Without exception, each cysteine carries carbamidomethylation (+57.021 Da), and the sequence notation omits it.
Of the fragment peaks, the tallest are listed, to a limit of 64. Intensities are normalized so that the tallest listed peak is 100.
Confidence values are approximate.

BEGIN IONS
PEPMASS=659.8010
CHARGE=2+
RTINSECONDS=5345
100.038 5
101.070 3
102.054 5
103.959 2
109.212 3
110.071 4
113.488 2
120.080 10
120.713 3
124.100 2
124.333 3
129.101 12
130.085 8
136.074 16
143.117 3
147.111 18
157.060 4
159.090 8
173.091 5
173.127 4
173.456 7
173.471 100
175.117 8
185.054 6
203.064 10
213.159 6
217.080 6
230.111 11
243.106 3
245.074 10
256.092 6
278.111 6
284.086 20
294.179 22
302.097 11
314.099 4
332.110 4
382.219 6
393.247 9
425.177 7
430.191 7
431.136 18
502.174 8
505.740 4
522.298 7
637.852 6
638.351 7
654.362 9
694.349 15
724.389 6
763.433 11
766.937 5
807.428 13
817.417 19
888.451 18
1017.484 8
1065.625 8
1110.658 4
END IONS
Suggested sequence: (ac)-GSDEAYNFVFK
Confidence: 0.99
Modifications: acetylation on the N-terminus
Elemental formula: C61H83N13O20
Precursor mass error: -0.2 ppm
Bonds covered: 8 of 10
Organism: Labeo rohita
Neutral mass: 1317.587 Da
Order not shown by the fragments: S2-D3, N7-F8
Ions assigned: y1 (147.111), y2 (294.179), y3 (393.247), y5 (654.362), y6 (817.417), y7 (888.451), y8 (1017.484), b1 (100.038), b3 (302.097), b4 (431.136), b5 (502.174), y1-H2O (129.101), y1-NH3 (130.085), b3-H2O (284.086), internal YNF (425.177), immonium E (102.054), immonium F (120.080), immonium Y (136.074)

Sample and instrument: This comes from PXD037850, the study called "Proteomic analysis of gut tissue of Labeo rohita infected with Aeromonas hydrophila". Sample organism: Labeo rohita. Conditions of this sample: material: intestine tissue; treatment: vehicle (PBS injection); time: 48 hours post infection. The proteins had been digested by trypsin. Acquired on Orbitrap Fusion with HCD.